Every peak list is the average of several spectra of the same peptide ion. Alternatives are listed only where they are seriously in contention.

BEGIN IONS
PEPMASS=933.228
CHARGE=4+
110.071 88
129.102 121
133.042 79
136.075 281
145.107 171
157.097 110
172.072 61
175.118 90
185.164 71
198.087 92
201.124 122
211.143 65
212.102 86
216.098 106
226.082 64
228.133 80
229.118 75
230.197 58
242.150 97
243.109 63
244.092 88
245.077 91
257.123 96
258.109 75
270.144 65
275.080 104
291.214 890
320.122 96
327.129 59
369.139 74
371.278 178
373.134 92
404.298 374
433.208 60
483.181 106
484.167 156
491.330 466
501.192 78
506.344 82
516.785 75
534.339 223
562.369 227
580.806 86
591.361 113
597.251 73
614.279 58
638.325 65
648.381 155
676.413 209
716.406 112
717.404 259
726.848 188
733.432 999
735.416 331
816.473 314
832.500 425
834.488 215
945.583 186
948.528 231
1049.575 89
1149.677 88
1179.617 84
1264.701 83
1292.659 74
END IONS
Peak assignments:
- 129.102: internal VG-28
- 133.042: immonium C(cam)
- 136.075: immonium Y
- 145.107: tag ion
- 157.097: internal VG
- 172.072: internal GN
- 198.087: internal NT-18
- 201.124: internal SL
- 216.098: internal NT
- 226.082: internal EN-18
- 229.118: internal DI
- 230.197: a1
- 242.150: internal IQ
- 243.109: internal GNA
- 244.092: internal EN
- 245.077: internal ED
- 257.123: internal QQ
- 258.109: internal QE
- 275.080: internal NC[Carbamidomethyl]
- 291.214: y1
- 320.122: internal DGF
- 371.278: b2
- 373.134: internal QED
- 404.298: y2
- 433.208: internal IDGF
- 491.330: y3
- 501.192: internal QQED
- 506.344: a3
- 534.339: b3
- 562.369: y4
- 591.361: b4
- 648.381: b5
- 676.413: y5
- 716.406: y6-17
- 717.404: b6-18
- 733.432: y6
- 735.416: b6
- 816.473: b7-18
- 832.500: y7
- 834.488: b7
- 945.583: y8
- 948.528: b8
- 1049.575: b9
- 1149.677: y10
- 1264.701: y11
- 1292.659: b11
Putative peptide: [iTRAQ4plex]-ILYGGSVNTENC[Carbamidomethyl]SSLIQQEDIDGFLVGNASLK[iTRAQ4plex]
Confidence: confident
Also possible: none
Mods: an iTRAQ 4-plex tag on the N-terminus, carbamidomethylation on C12 and an iTRAQ 4-plex tag on K32 | Molecular formula: C156[13C]6H261N41[15N]2O55S | Monoisotopic mass: 3728.8811 Da | Matched intensity: 85% | Bond coverage: 19 of 31

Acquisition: In terms of species, the sample is from Plasmodium falciparum. Fragmentation = HCD.